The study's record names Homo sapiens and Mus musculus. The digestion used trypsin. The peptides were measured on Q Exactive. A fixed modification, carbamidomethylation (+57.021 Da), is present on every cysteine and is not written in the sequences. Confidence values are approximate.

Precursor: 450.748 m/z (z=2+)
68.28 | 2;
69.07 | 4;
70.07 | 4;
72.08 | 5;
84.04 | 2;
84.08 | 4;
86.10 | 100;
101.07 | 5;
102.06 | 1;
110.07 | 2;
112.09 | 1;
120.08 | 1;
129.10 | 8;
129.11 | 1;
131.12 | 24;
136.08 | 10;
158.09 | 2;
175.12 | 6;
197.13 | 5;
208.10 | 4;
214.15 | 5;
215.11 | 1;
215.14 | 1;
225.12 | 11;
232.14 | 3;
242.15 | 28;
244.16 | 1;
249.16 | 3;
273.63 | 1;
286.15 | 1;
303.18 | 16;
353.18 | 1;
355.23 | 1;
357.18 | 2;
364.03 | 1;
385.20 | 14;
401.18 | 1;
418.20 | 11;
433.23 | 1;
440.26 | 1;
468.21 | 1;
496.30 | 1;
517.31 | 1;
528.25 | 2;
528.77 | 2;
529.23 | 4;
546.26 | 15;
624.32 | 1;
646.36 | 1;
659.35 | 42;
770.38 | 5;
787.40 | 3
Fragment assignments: y1 +R 175.12, y2 +G 232.14, y3 +A 303.18, y4 +D 418.20, y5 +Q 546.26, y5^2+ 273.63, y6 +L 659.35, y7 +Q 787.40, b2 +IQ 242.15, b3 +L 355.23, y1-17 158.09, y2-17 215.11, y3-17 286.15, y4-17 401.18, y5-18 528.25, y7-17 770.38, y7-18^2+ 385.20, b2-17 225.12, a2 214.15, int. LQD 357.18, Q-17 immonium 84.04, L/I immonium 86.10, Q immonium 101.07, R-17 immonium 112.09, R immonium 129.11
Plausible peptides:
1. IQLQDAGR (0.99)
PTMs: none
Elemental formula: C37H65N13O13
Calculated monoisotopic mass: 899.4825 Da
Explained intensity: 74%
Bonds covered: 7 of 7
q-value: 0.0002
Precursor neutral mass: 899.481 Da
Order taken from the database: none